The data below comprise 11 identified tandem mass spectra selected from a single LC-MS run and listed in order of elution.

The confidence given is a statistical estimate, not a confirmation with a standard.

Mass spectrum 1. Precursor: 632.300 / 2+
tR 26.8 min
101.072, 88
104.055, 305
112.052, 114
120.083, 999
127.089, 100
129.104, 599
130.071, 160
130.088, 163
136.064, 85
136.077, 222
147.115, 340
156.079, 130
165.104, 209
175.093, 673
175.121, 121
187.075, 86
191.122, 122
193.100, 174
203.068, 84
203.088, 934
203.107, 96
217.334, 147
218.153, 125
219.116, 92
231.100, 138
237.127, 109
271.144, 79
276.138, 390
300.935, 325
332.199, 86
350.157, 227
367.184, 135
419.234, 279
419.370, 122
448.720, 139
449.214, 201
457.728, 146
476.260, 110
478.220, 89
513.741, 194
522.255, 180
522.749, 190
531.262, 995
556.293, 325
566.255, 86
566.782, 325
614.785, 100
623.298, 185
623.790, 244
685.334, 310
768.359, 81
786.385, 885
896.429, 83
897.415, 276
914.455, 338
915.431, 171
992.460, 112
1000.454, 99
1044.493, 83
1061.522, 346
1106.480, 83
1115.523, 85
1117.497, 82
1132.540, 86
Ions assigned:
m/z 120.083: F immonium
m/z 531.262: y9(2+)
m/z 203.088: b2
m/z 786.385: y7
m/z 175.093: a2
m/z 129.104: y1-H2O
m/z 276.138: internal FQ
m/z 1061.522: y9
m/z 147.115: y1
m/z 914.455: y8
m/z 556.293: y5
m/z 566.782: y10(2+)
m/z 685.334: y6
m/z 104.055: M immonium
m/z 419.234: y4
m/z 897.415: y8-NH3
m/z 623.790: precursor-NH3(2+)
m/z 350.157: b3
m/z 449.214: y8-NH3(2+)
m/z 522.749: y9-NH3(2+)
m/z 623.298: precursor-H2O(2+)
m/z 522.255: y9-H2O(2+)
m/z 130.088: y1-NH3
m/z 457.728: y8(2+)
m/z 448.720: y8-H2O(2+)
m/z 231.100: internal TE
m/z 218.153: y2
m/z 191.122: internal AF-CO
m/z 203.107: internal TE-CO
m/z 219.116: internal AF
m/z 478.220: b4
m/z 101.072: Q immonium
m/z 1132.540: y10
m/z 332.199: y3
m/z 1115.523: y10-NH3
m/z 896.429: y8-H2O
m/z 1044.493: y9-NH3
m/z 1117.497: b10
Sequences that fit:
* MAFQTEHSNAK | almost certain
Theoretical neutral mass: 1262.5714 Da
Matched intensity: 77%

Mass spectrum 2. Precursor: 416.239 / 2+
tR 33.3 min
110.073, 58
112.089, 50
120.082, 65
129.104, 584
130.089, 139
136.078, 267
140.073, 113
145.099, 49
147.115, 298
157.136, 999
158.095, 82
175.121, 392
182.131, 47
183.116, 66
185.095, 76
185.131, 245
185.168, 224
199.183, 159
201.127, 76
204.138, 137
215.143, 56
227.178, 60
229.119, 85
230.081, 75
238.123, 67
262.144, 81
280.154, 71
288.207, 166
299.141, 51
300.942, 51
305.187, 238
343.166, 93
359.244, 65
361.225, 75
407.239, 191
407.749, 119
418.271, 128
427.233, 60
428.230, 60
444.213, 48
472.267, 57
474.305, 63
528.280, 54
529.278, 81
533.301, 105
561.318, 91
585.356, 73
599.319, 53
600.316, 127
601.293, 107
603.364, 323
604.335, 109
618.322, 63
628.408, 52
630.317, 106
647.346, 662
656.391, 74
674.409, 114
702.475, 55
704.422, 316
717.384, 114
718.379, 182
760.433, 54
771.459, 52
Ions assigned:
m/z 157.136: a2
m/z 647.346: y6
m/z 129.104: y1-H2O
m/z 147.115: y1
m/z 185.131: b2
m/z 305.187: y3
m/z 130.089: y1-NH3
m/z 204.138: y2
m/z 418.271: y4
m/z 630.317: y6-NH3
m/z 533.301: y5
m/z 343.166: internal LND
m/z 201.127: y4-NH3(2+)
m/z 760.433: y7
m/z 444.213: internal NDLT
Sequences that fit:
* ALNDLTGK | almost certain
Theoretical neutral mass: 830.4498 Da
Matched intensity: 43%

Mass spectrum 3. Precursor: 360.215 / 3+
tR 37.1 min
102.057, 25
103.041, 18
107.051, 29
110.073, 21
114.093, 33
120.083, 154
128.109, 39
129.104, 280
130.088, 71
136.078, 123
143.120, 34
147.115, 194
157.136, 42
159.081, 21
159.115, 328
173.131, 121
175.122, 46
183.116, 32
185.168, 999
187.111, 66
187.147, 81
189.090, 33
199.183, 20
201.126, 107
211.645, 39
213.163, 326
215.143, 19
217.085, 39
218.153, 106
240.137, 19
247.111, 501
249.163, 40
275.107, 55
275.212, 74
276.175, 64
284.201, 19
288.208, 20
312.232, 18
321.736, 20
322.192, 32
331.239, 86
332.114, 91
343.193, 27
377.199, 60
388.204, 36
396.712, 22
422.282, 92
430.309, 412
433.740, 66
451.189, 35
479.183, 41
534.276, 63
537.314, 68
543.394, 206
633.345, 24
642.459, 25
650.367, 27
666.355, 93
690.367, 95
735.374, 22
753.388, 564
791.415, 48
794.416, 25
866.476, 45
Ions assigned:
m/z 185.168: a2
m/z 753.388: y6
m/z 213.163: b2
m/z 129.104: y1-H2O
m/z 147.115: y1
m/z 120.083: F immonium
m/z 173.131: internal IS-CO
m/z 201.126: internal IS
m/z 666.355: y5
m/z 422.282: y3
m/z 332.114: internal SED
m/z 275.212: y2
m/z 130.088: y1-NH3
m/z 537.314: y4
m/z 433.740: y7(2+)
m/z 276.175: internal FK
m/z 377.199: y6(2+)
m/z 866.476: y7
m/z 479.183: internal SEDF
m/z 217.085: internal SE
m/z 211.645: y3(2+)
m/z 189.090: internal SE-CO
m/z 183.116: internal IS-H2O
m/z 102.057: E immonium
m/z 735.374: y6-H2O
Sequences that fit:
* IVISEDFKK | almost certain
Theoretical neutral mass: 1077.6070 Da
Matched intensity: 56%

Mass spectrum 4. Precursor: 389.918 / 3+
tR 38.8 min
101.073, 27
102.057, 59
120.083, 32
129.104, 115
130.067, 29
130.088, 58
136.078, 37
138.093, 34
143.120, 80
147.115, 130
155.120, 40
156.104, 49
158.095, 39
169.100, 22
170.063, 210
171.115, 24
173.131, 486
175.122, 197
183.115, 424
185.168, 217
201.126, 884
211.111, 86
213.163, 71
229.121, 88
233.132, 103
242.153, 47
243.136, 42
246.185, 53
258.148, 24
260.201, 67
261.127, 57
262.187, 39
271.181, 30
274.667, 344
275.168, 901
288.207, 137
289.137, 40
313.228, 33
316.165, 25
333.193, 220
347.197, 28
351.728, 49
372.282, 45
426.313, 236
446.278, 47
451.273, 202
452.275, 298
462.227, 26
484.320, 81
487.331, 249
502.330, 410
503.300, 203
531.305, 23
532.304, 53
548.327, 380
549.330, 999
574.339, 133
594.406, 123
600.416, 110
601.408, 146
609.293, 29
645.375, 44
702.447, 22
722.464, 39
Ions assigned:
m/z 183.115: b2-NH3
m/z 426.313: b4
m/z 333.193: y3
m/z 503.300: y5
m/z 175.122: y1
m/z 574.339: y6
m/z 594.406: b6
m/z 446.278: y4
m/z 645.375: y7
m/z 722.464: b8
m/z 158.095: y1-NH3
m/z 262.187: b5(2+)
m/z 313.228: b3
m/z 316.165: y3-NH3
Sequences that fit:
* KAIIPAAGLGTR | almost certain
Theoretical neutral mass: 1166.7135 Da
Matched intensity: 19%

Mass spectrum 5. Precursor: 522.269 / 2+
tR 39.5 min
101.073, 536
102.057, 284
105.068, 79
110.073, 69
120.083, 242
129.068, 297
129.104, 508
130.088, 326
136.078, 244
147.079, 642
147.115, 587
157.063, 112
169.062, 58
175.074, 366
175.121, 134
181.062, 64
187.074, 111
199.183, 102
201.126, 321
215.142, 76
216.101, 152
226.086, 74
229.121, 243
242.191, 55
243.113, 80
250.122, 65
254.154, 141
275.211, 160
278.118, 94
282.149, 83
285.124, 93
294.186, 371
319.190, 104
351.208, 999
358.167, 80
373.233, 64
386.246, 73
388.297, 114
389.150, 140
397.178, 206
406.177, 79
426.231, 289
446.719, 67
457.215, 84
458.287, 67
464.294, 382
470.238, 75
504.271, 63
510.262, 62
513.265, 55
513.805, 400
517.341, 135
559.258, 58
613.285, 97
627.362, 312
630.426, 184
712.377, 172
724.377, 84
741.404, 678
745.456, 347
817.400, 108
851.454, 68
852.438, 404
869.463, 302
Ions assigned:
m/z 351.208: y3
m/z 741.404: y6
m/z 147.079: a2
m/z 147.115: y1
m/z 101.073: Q immonium
m/z 129.104: y1-H2O
m/z 852.438: y7-NH3
m/z 464.294: y4
m/z 294.186: y2
m/z 175.074: b2
m/z 130.088: y1-NH3
m/z 627.362: y5
m/z 869.463: y7
m/z 136.078: Y immonium
m/z 120.083: F immonium
m/z 216.101: internal SQ
m/z 157.063: b2-H2O
m/z 278.118: internal NY
m/z 285.124: b3-H2O
m/z 724.377: y6-NH3
m/z 243.113: internal QN
m/z 406.177: internal QNY
m/z 470.238: y8-NH3(2+)
m/z 250.122: internal NY-CO
m/z 513.265: precursor-H2O(2+)
Sequences that fit:
* SSQNYIGFK | almost certain
Theoretical neutral mass: 1042.5084 Da
Matched intensity: 59%

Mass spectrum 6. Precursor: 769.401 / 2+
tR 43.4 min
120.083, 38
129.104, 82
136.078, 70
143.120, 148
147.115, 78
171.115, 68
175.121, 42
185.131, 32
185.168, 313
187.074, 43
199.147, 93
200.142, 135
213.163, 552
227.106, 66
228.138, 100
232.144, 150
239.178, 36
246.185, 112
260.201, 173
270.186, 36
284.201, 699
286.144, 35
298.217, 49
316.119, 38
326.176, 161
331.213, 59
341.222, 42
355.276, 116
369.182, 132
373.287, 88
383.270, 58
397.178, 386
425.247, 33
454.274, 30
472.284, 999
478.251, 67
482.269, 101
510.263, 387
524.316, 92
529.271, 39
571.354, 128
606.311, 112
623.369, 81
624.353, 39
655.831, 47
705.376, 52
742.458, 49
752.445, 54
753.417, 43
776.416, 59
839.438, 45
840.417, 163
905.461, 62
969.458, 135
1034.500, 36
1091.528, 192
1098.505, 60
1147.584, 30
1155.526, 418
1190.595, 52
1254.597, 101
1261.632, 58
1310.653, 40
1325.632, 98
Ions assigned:
m/z 284.201: b3
m/z 213.163: b2
m/z 1155.526: y10
m/z 185.168: a2
m/z 1091.528: y10-CH4SO
m/z 840.417: y7
m/z 232.144: y2
m/z 969.458: y8
m/z 355.276: a4
m/z 606.311: y5
m/z 1254.597: y11
m/z 228.138: internal AVG
m/z 1325.632: y12
m/z 136.078: Y immonium
m/z 478.251: y4
m/z 905.461: y8-CH4SO
m/z 1098.505: y9
m/z 331.213: y3
m/z 776.416: y7-CH4SO
m/z 1261.632: y12-CH4SO
m/z 383.270: b4
m/z 705.376: y6-CH4SO
m/z 1190.595: y11-CH4SO
m/z 175.121: y1
m/z 341.222: internal LAVG
m/z 316.119: internal GEE
m/z 1034.500: y9-CH4SO
m/z 286.144: internal VGE
Sequences that fit:
* VLAVGEEAYQM[+15.9949]VGR | almost certain
Theoretical neutral mass: 1536.7606 Da
Matched intensity: 48%

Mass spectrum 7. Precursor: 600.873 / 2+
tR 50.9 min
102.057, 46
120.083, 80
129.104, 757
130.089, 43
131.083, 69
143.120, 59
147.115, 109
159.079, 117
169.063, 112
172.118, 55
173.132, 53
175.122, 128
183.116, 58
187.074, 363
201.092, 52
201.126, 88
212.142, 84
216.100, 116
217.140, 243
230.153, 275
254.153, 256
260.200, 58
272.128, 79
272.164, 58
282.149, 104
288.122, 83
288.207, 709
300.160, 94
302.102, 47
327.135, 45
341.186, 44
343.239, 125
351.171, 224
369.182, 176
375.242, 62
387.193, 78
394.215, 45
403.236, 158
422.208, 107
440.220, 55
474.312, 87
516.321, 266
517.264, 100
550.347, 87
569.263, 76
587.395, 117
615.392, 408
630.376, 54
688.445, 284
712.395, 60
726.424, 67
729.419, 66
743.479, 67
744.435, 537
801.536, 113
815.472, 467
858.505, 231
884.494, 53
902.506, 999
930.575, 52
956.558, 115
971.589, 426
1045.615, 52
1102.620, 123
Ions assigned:
m/z 129.104: y1-H2O
m/z 971.589: y8
m/z 230.153: b2
m/z 858.505: y7
m/z 343.239: b3
m/z 147.115: y1
m/z 550.347: y9(2+)
m/z 212.142: b2-H2O
m/z 743.479: y6
m/z 260.200: y2
m/z 102.057: E immonium
m/z 130.089: y1-NH3
Sequences that fit:
* TKIDLEQLIK | highly likely
Theoretical neutral mass: 1199.7125 Da
Matched intensity: 22%
Probable co-eluting peptide: VGDELTLVVTR, 2+, precursor 601.35. Ions: y1 175.122, b3 272.128, y3 375.242, y4 474.312, y5 587.395, y6 688.445, y8 930.575, y10 1102.620

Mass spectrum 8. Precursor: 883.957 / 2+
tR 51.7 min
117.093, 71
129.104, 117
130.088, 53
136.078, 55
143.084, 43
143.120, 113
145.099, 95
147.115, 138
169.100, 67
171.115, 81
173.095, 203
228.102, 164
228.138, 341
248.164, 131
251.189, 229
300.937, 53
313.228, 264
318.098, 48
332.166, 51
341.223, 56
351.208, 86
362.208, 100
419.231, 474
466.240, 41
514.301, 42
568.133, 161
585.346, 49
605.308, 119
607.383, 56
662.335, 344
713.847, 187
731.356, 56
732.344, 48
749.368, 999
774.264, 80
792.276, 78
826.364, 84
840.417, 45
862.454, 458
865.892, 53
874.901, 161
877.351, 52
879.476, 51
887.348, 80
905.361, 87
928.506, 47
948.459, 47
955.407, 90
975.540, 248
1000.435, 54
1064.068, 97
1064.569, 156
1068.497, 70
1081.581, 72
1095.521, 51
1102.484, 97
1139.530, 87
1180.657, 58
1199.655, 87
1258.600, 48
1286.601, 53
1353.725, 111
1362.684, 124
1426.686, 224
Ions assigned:
m/z 228.138: b3
m/z 313.228: a4
m/z 1426.686: y13
m/z 713.847: y13(2+)
m/z 147.115: y1
m/z 1362.684: y13-CH4SO
m/z 129.104: y1-H2O
m/z 143.120: a2
m/z 171.115: b2
m/z 341.223: b4
m/z 136.078: Y immonium
m/z 130.088: y1-NH3
m/z 1095.521: y10
m/z 585.346: y6
m/z 1258.600: y11
m/z 948.459: y9
m/z 514.301: y5
Sequences that fit:
* VAGIPAYFTM[+15.9949]DAGPNVK | almost certain
Theoretical neutral mass: 1765.8709 Da
Matched intensity: 24%

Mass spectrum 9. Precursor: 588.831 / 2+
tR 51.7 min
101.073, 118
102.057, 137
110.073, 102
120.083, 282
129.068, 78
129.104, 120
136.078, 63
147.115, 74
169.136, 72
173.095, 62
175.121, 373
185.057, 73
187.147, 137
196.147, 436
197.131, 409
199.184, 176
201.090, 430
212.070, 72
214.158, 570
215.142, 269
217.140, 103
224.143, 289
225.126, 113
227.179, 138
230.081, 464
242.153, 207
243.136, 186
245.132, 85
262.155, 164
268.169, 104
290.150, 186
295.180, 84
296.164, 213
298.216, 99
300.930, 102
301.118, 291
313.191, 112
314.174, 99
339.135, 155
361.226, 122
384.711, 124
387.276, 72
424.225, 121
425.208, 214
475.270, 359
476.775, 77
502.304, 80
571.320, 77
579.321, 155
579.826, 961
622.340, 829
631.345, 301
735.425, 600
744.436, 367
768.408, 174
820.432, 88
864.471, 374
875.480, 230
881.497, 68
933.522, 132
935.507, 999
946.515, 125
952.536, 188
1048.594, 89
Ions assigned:
m/z 935.507: y8
m/z 579.826: precursor-H2O(2+)
m/z 622.340: y5
m/z 735.425: y6
m/z 214.158: a2
m/z 201.090: internal AE
m/z 864.471: y7
m/z 175.121: y1
m/z 475.270: y4
m/z 224.143: b2-H2O
m/z 120.083: F immonium
m/z 215.142: internal EL-CO
m/z 425.208: b4-NH3
m/z 296.164: b3-NH3
m/z 242.153: b2
m/z 243.136: internal EL
m/z 262.155: y2
m/z 102.057: E immonium
m/z 361.226: y3
m/z 424.225: b4-H2O
m/z 101.073: a1
m/z 225.126: b2-NH3
m/z 313.191: b3
m/z 314.174: internal LAE
m/z 1048.594: y9
m/z 295.180: b3-H2O
m/z 173.095: internal AE-CO
Sequences that fit:
* QLAELFNVSR | almost certain
Theoretical neutral mass: 1175.6299 Da
Matched intensity: 59%

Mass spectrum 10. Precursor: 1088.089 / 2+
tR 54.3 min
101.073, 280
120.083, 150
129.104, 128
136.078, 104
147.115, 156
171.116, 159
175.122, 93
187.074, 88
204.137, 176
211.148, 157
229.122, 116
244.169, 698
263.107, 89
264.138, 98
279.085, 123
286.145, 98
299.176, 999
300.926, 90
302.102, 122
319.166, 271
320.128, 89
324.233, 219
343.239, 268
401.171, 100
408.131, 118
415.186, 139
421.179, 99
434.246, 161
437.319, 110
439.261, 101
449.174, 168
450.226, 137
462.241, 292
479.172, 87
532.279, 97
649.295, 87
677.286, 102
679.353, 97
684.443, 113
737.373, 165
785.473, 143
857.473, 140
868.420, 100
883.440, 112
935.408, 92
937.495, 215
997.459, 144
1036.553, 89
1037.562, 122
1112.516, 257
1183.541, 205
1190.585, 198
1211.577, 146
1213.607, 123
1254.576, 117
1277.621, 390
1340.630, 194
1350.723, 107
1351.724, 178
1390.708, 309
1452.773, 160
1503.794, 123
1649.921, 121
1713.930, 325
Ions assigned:
m/z 299.176: b3
m/z 244.169: y2
m/z 1277.621: y12
m/z 1713.930: y16
m/z 1390.708: y13
m/z 462.241: b4
m/z 101.073: Q immonium
m/z 343.239: y3
m/z 324.233: internal PII
m/z 1190.585: y11
m/z 434.246: a4
m/z 171.116: b2
m/z 147.115: y1
m/z 785.473: b7
m/z 857.473: y16(2+)
m/z 129.104: y1-H2O
m/z 1503.794: y14
m/z 437.319: internal PIIL
m/z 136.078: Y immonium
Sequences that fit:
* VAQYPIILSGDM[+15.9949]NTEAIVPK | almost certain
Theoretical neutral mass: 2174.1293 Da
Matched intensity: 47%
Probable co-eluting peptide: M[+15.9949]MEANETGGSIVSLSSLGSMR, 2+, precursor 1087.02. Ions: y1 175.122, b2 279.085, b3 408.131, b4 479.172, y7 737.373, y9 937.495, y10 1036.553, y14 1350.723

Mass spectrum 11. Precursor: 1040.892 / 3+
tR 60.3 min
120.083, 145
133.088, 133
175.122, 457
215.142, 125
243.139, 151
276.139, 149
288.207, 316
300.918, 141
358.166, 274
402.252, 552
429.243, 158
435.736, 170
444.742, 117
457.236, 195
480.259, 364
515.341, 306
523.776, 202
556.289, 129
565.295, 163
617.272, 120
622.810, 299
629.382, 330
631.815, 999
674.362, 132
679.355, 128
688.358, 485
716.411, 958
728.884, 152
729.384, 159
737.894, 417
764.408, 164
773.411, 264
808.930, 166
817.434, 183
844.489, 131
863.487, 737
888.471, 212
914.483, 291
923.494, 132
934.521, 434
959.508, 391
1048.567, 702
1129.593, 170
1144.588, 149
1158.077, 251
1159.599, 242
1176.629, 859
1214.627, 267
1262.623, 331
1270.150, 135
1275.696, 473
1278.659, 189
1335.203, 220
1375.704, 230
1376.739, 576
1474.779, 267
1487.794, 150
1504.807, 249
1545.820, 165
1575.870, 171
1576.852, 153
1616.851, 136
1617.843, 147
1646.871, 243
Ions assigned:
m/z 631.815: b12(2+)
m/z 716.411: y6
m/z 1176.629: y10
m/z 863.487: y7
m/z 1048.567: y9
m/z 1376.739: y12
m/z 402.252: y3
m/z 688.358: b13(2+)
m/z 1275.696: y11
m/z 175.122: y1
m/z 934.521: y8
m/z 737.894: b14(2+)
m/z 959.508: b9
m/z 480.259: b9(2+)
m/z 1262.623: b12
m/z 629.382: y5
m/z 288.207: y2
m/z 515.341: y4
m/z 622.810: b12-H2O(2+)
m/z 914.483: b18-H2O(2+)
m/z 1474.779: b14
m/z 773.411: b15(2+)
m/z 1504.807: y13
m/z 1646.871: y15
m/z 1159.599: y10-NH3
m/z 1375.704: b13
m/z 888.471: b8
m/z 523.776: b10(2+)
m/z 817.434: b7
m/z 435.736: b8-H2O(2+)
m/z 1129.593: b22(2+)
m/z 808.930: b16(2+)
m/z 1545.820: b15
m/z 764.408: b15-H2O(2+)
m/z 565.295: b11-H2O(2+)
m/z 729.384: b14-NH3(2+)
m/z 429.243: internal TDIV
m/z 728.884: b14-H2O(2+)
m/z 1487.794: y13-NH3
m/z 1617.843: b16 isotope
m/z 120.083: F immonium
m/z 1616.851: b16
m/z 923.494: b18(2+)
m/z 679.355: b13-H2O(2+)
m/z 215.142: internal TL
m/z 444.742: b8(2+)
Sequences that fit:
* RM[+15.9949]PTTLTAASTDIVAAQTVQNAFSNLNLR | almost certain
Theoretical neutral mass: 3119.6033 Da
Matched intensity: 83%

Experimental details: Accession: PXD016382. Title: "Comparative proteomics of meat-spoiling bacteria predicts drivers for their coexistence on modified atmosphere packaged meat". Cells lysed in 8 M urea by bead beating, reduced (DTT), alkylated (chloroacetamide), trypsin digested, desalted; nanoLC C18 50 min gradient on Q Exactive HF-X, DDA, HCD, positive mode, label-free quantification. The sample: material: bacterial cells; medium: meat simulation medium; time: exponential growth phase. Protease for the digest: trypsin. Run on Q Exactive HF-X, fragmented with HCD.